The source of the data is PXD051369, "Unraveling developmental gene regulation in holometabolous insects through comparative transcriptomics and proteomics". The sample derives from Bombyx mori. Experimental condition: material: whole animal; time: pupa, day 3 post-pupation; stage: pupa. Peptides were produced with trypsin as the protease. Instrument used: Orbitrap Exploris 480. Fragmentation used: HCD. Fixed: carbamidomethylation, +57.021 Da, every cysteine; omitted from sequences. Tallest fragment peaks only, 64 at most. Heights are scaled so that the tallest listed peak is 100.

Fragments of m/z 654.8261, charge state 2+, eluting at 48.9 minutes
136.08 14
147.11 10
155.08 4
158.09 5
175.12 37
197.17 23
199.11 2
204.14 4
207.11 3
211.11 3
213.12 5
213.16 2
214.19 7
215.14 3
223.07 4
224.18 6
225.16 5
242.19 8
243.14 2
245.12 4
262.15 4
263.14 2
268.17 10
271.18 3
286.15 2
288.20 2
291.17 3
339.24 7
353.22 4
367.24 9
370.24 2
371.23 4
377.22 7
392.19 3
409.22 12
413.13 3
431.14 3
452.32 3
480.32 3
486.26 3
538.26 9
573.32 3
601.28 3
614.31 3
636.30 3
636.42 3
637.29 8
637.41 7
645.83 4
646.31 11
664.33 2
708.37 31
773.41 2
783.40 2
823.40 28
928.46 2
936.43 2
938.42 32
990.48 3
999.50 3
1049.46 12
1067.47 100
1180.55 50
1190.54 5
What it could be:
- KIEDDAVEFSR (confident)
Chemical formula: C56H89N15O21
Calculated monoisotopic mass: 1307.6357 Da
Precursor mass error: +1.5 ppm
Share of listed intensity explained: 68%
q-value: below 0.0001
Observed mass: 1307.638 Da
Explained peaks:
175.12  y1
262.15  y2
409.22  y3
538.26  y4
708.37  y6
823.40  y7
938.42  y8
1067.47  y9
1180.55  y10
242.19  b2
371.23  b3
486.26  b4
601.28  b5
158.09  y1-NH3
245.12  y2-NH3
392.19  y3-NH3
1049.46  y9-H2O
224.18  b2-H2O
225.16  b2-NH3
353.22  b3-H2O
214.19  a2
646.31  p-NH3++
215.14  int. IE-CO
243.14  int. IE
431.14  int. EDDA